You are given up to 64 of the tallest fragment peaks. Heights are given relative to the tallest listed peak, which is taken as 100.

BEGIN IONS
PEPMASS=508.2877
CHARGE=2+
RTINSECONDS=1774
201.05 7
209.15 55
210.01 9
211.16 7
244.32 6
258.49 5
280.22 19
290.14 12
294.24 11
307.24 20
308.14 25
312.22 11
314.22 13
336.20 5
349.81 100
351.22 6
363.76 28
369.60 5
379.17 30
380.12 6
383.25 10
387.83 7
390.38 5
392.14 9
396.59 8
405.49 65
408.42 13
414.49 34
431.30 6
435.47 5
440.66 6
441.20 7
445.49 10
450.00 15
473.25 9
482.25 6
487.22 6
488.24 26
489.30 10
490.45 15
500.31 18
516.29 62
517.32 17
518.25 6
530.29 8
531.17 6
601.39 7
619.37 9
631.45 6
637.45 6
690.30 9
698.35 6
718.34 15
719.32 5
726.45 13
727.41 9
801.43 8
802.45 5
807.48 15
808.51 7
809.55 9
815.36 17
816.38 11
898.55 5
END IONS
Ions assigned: 290.14: y3 +TAV; 500.31: y5 +PI; 637.45: y6 +H; 807.48: y8 +AV; 209.15: b2 +AH; 280.22: b3 +A; 379.17: b4 +V; 516.29: b5 +H; 726.45: b7 +PI; 363.76: b7(2+); 414.49: b8(2+) +T; 898.55: b9 +A; 482.25: y5-H2O; 619.37: y6-H2O; 809.55: b8-H2O; 351.22: a4; 488.24: a5; 380.12: b4 M+1; 517.32: b5 M+1; 808.51: y8 M+1
Sequence: AHAVHPITAV, 0.50; or AHAVHPLTAV, 0.50
The sequence fits with Ile and with Leu.
Neutral mass: 1014.561 Da

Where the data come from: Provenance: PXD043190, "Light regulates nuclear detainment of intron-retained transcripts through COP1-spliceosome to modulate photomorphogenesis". The sample material stems from Arabidopsis thaliana. Digest: trypsin. The mass spectrometer used was Orbitrap Fusion, with HCD as the fragmentation method. Fragments were measured at unit resolution, so match them within 0.5 m/z.